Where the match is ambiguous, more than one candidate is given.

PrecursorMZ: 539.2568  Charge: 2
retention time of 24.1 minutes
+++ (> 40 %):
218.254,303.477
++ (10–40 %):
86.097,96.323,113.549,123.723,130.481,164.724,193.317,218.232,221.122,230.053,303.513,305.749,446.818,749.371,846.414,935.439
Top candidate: AAGEGDDTITK
Confidence in the match: low, 60%
Precursor neutral mass: 1076.499 Da
Labelled peaks: 749.371 is y7; 935.439 is y9; 86.097 is imm L/I

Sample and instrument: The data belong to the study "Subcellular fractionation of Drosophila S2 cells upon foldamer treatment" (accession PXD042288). Species: Drosophila melanogaster. Sample details: material: cultured cells; medium: Schneider's Drosophila medium; time: 48 h. Cleaved with trypsin. The measurements used Q Exactive HF as the mass spectrometer and HCD for fragmentation.